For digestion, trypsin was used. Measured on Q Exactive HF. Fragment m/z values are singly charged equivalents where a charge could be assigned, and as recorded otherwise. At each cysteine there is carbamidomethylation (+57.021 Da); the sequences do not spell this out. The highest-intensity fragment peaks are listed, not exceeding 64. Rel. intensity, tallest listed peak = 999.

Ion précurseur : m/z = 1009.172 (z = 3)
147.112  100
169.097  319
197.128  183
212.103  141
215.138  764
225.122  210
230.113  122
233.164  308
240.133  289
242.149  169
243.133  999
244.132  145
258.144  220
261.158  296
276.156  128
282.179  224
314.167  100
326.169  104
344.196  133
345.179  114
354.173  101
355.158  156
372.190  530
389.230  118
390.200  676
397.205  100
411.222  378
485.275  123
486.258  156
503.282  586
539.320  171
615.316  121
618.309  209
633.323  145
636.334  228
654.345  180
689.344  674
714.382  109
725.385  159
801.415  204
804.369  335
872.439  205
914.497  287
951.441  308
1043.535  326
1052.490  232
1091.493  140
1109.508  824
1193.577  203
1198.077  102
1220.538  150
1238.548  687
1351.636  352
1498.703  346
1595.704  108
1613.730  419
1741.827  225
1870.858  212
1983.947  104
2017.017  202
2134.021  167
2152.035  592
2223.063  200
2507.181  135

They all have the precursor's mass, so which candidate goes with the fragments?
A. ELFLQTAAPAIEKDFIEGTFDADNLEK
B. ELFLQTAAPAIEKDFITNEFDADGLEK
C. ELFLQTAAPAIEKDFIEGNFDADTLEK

Choice A, ELFLQTAAPAIEKDFIEGTFDADNLEK. Matched b and y ions by option: 22 for A, 15 for B and 17 for C.

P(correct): 0.99
Assigned peaks: 147.112 [y1] | 169.097 [int AP] | 212.103 [int QT-H2O] | 215.138 [a2] | 225.122 [b2-H2O] | 230.113 [int QT] | 233.164 [int LF-CO] | 240.133 [int AAP] | 242.149 [int LQ] | 243.133 [b2] | 258.144 [y2-H2O] | 261.158 [int LF] | 276.156 [y2] | 282.179 [int PAI] | 314.167 [int AIE] | 345.179 [y6^2+] | 372.190 [b3-H2O] | 390.200 [b3] | 411.222 [int PAIE] | 485.275 [b4-H2O] | 486.258 [y4-NH3] | 503.282 [b4] | 539.320 [int PAIEK] | 618.309 [y5] | 654.345 [int PAIEKD] | 689.344 [y6] | 714.382 [b6-H2O] | 804.369 [y7] | 951.441 [y8] | 1052.490 [y9] | 1091.493 [y10-H2O] | 1109.508 [y10] | 1198.077 [y22^2+] | 1220.538 [y11-H2O] | 1238.548 [y11] | 1351.636 [y12] | 1498.703 [y13] | 1595.704 [y14-H2O] | 1613.730 [y14] | 1741.827 [y15] | 1870.858 [y16] | 1983.947 [y17] | 2134.021 [y19-H2O] | 2152.035 [y19] | 2223.063 [y20]